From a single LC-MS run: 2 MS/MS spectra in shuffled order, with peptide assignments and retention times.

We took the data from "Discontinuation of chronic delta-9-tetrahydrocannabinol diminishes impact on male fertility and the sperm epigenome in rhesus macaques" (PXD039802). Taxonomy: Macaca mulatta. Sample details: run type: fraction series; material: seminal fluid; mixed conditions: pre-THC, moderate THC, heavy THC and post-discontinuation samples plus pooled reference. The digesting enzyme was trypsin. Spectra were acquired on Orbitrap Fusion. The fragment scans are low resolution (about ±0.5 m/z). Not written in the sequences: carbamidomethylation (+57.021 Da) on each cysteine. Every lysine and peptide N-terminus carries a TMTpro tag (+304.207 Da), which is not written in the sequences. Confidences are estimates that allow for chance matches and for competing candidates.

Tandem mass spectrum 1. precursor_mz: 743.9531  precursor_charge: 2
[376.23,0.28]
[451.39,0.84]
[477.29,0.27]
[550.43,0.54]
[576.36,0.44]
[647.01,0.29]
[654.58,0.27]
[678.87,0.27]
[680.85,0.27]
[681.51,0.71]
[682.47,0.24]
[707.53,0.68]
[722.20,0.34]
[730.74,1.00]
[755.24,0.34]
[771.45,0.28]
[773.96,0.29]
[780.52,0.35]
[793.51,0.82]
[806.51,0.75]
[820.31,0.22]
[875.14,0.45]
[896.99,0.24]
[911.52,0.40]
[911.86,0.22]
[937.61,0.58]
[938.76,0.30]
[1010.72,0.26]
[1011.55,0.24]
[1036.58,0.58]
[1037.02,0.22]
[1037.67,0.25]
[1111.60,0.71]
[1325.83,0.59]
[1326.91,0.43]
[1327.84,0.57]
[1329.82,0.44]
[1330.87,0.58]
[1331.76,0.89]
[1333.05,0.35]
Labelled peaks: y1 +K = 451.39, y2 +V = 550.43, y3 +M = 681.51, y4 +V = 780.52, y5 +M = 911.52, y6 +V = 1010.72, y7 +T = 1111.60, b1 +A = 376.23, b2 +T = 477.29, b3 +V = 576.36, b4 +M = 707.53, b5 +V = 806.51, b6 +M = 937.61, b7 +V = 1036.58, y3 isotope = 682.47, b6 isotope = 938.76
Best candidate: ATVMVMVK
Confidence: almost certain, 99%
Alternative assignments: none in contention
RT: 75.6 min

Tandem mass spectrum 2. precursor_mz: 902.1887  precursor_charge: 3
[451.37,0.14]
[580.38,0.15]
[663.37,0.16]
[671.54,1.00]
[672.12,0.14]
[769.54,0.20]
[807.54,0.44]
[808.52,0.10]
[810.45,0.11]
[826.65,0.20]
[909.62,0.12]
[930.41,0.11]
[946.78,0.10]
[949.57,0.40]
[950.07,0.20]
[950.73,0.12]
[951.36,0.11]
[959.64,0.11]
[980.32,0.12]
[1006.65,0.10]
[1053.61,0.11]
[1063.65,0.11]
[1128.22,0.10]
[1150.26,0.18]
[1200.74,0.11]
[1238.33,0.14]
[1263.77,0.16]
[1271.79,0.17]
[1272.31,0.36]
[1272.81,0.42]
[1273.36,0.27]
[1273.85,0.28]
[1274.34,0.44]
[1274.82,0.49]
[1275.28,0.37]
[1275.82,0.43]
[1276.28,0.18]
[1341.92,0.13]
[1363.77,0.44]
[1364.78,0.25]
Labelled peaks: y1 +K = 451.37, y2 +E = 580.38, y4 +NL = 807.54, y6 +MD = 1053.61, y9 +PVN = 1363.77, y15^2 = 1150.26, b4 = 663.37, b5 +F = 810.45, b6 +V = 909.62, b7 +K = 1341.92, b7^2 = 671.54, b9^2 +PV = 769.54, b10^2 +N = 826.65, b12^2 +MD = 949.57, b13^2 +N = 1006.65, y4 isotope = 808.52, y9 isotope = 1364.78
Best candidate: TSGIFVKPVNMDNLEK
Confidence: almost certain, 99%
Alternative assignments: none in contention
RT: 84.8 min